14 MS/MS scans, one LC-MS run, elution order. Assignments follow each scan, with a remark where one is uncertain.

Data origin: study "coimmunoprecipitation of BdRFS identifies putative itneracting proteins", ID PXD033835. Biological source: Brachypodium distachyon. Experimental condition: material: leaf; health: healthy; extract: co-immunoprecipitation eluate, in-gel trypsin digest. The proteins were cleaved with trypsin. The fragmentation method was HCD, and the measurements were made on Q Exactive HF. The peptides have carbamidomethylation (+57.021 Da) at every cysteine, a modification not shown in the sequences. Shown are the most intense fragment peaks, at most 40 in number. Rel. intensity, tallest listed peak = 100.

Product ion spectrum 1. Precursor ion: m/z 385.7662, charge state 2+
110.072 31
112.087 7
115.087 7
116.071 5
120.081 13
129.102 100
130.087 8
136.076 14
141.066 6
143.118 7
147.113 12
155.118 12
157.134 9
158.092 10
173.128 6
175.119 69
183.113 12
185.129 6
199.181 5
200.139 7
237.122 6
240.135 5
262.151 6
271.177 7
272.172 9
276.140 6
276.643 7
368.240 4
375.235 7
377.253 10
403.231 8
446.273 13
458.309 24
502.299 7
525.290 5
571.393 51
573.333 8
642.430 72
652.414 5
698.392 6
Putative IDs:
1. KALGLLR (high, 90%)
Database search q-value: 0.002
Assigned peaks: 642.430 [y6], 175.119 [y1], 571.393 [y5], 458.309 [y4], 183.113 [b2-17], 377.253 [prec-17^2], 158.092 [y1-17], 157.134 [internal AL-28], 271.177 [y2-17], 112.087 [imm R-17], 200.139 [b2], 185.129 [internal AL]

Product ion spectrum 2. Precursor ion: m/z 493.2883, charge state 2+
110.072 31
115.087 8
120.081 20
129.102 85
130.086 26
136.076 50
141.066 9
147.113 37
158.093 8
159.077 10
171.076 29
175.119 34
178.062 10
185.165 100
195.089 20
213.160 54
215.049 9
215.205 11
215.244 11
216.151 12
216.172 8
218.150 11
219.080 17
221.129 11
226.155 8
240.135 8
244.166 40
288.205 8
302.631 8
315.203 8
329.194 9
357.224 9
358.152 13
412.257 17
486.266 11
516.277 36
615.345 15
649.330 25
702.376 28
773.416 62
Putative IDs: no confident match

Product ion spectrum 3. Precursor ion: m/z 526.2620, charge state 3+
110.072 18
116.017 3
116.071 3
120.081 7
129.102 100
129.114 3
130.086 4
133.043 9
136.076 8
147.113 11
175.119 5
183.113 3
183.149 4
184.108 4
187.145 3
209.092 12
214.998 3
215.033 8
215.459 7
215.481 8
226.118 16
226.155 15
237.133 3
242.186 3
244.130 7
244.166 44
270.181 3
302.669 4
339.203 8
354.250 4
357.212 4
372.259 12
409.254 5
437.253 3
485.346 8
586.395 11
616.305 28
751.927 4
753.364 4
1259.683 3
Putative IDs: unidentified

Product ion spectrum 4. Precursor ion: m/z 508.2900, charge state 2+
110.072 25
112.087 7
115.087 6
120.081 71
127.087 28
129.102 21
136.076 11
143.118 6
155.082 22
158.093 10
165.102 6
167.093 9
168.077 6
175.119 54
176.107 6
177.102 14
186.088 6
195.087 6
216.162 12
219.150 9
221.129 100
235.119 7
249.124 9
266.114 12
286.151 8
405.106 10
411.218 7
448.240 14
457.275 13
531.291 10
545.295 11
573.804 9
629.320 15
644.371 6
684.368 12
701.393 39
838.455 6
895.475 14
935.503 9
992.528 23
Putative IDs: none found

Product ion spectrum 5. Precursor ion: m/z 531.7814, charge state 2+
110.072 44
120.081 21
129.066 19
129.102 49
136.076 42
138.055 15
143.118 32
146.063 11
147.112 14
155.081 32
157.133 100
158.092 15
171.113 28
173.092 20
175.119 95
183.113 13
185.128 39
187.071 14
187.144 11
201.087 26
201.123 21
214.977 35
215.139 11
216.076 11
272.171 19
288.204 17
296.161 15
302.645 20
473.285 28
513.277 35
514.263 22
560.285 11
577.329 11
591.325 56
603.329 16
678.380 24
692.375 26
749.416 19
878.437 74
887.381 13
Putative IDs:
1. ALGETPGVYR (moderate, 70%)
Assigned peaks: 157.133 [a2], 175.119 [y1], 878.437 [y8], 591.325 [y5], 136.076 [imm Y], 185.128 [b2], 143.118 [internal LG-28], 155.081 [internal PG], 171.113 [internal LG], 692.375 [y6], 158.092 [y1-17], 187.071 [internal GE]

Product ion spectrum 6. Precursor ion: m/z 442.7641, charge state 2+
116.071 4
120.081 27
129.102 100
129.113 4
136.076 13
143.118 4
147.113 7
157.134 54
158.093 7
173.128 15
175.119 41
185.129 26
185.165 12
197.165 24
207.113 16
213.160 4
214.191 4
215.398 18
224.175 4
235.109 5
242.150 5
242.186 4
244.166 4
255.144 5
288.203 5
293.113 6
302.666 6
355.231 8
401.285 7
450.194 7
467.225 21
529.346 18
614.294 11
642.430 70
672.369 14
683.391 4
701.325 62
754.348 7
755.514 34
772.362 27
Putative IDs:
1. VLASELPR (very low, 15%)
2. IVDTPALR (very low, 10%)
More than one sequence is compatible with the scan.
Assigned peaks (best match): 175.119 [y1], 672.369 [y6], 185.165 [a2], 158.093 [y1-17], 255.144 [y2-17], 213.160 [b2], 129.113 [imm R]

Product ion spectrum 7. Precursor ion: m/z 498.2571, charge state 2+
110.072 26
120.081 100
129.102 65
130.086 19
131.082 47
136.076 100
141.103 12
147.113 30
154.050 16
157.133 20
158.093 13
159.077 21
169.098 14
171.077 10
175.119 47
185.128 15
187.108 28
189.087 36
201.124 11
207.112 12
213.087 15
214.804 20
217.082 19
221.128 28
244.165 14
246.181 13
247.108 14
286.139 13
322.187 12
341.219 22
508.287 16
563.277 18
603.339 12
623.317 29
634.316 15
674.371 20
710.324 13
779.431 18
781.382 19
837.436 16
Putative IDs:
1. SEGVEFTVK (low, 55%)
Assigned peaks: 120.081 [imm F], 129.102 [y1-18], 189.087 [a2], 147.113 [y1], 130.086 [y1-17], 217.082 [b2], 779.431 [y7], 286.139 [internal EGV], 246.181 [y2]

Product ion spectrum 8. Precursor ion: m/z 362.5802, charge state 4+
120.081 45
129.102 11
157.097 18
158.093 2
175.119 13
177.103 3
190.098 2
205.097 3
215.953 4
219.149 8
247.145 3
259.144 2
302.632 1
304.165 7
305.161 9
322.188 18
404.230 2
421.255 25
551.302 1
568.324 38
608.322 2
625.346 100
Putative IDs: unknown

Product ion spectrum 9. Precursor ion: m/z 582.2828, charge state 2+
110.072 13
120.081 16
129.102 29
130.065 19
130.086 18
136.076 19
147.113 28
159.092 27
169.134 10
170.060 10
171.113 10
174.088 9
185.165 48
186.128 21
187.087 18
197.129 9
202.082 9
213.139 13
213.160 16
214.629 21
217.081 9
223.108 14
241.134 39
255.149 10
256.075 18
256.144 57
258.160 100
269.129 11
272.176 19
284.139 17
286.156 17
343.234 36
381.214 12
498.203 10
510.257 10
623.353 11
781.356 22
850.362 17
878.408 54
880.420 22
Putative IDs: unassigned

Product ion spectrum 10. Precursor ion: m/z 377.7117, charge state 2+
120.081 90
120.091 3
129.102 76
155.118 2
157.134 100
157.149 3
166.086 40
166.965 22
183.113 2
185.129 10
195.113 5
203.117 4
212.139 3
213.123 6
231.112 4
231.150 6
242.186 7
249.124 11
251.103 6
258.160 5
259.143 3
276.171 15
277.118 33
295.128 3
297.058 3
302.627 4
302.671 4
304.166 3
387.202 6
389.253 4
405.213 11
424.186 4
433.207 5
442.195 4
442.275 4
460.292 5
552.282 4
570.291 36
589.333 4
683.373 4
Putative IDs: unknown

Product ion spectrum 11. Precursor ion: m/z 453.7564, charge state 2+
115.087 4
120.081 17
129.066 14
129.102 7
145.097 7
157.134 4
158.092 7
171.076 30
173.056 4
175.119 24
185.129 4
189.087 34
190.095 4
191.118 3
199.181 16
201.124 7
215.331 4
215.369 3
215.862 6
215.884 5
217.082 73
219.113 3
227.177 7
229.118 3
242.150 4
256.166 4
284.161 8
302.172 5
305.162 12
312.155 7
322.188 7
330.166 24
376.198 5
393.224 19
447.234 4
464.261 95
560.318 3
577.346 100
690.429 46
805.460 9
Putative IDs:
1. SELAAIFR (low, 60%)
Assigned peaks: 577.346 [y5], 217.082 [b2], 690.429 [y6], 189.087 [a2], 175.119 [y1], 330.166 [b3], 120.081 [imm F], 305.162 [y2-17], 322.188 [y2], 158.092 [y1-17], 312.155 [b3-18], 302.172 [a3], 185.129 [internal LA], 256.166 [internal LAA], 157.134 [internal LA-28], 560.318 [y5-17]

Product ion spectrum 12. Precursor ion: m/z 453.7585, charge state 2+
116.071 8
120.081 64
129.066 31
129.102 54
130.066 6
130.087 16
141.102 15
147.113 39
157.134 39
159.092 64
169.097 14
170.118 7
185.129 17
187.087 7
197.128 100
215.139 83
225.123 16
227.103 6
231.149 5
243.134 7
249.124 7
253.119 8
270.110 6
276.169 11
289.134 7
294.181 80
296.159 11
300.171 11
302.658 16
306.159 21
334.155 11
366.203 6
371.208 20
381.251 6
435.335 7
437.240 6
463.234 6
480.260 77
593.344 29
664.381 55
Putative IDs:
1. EIALWFK (high, 95%)
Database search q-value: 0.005
Assigned peaks: 215.139 [a2], 294.181 [y2], 480.260 [y3], 120.081 [imm F], 159.092 [imm W], 664.381 [y5], 129.102 [y1-18], 157.134 [internal IA-28], 147.113 [y1], 593.344 [y4], 306.159 [internal WF-28], 371.208 [internal ALW], 185.129 [internal IA], 225.123 [b2-18], 130.087 [y1-17], 276.169 [y2-18], 300.171 [internal LW], 296.159 [b3-18], 334.155 [internal WF], 243.134 [b2], 463.234 [y3-17]

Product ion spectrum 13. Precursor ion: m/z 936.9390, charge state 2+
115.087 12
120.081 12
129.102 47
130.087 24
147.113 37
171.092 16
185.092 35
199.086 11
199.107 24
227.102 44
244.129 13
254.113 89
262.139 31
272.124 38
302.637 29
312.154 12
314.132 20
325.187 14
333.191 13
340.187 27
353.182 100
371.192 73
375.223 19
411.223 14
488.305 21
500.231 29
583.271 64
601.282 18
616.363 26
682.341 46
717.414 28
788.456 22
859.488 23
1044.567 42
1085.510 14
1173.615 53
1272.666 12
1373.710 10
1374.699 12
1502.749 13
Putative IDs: unidentified

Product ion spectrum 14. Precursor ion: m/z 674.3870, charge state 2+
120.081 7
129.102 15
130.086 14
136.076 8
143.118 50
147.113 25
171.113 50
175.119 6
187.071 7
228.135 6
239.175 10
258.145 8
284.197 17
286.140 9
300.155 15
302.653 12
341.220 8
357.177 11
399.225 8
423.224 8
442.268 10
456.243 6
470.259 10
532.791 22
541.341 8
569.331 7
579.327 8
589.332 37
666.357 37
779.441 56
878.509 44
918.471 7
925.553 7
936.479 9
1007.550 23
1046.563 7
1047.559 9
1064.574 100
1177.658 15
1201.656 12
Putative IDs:
1. GLIGEVISRFEK (very high, 99%)
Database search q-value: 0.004
Assigned peaks: 1064.574 [y9], 779.441 [y6], 143.118 [a2], 171.113 [b2], 878.509 [y7], 589.332 [y10^2], 666.357 [y5], 147.113 [y1], 1007.550 [y8], 532.791 [y9^2], 284.197 [b3], 129.102 [y1-18], 300.155 [internal IGE], 1177.658 [y10], 130.086 [y1-17], 1201.656 [b11], 442.268 [a5], 470.259 [b5], 286.140 [internal GEV], 1047.559 [y9-18 13C], 258.145 [y2-18], 341.220 [b4], 399.225 [internal IGEV], 579.327 [y4], 423.224 [y3], 1046.563 [y9-18], 187.071 [internal GE], 569.331 [b6], 925.553 [b9], 120.081 [imm F]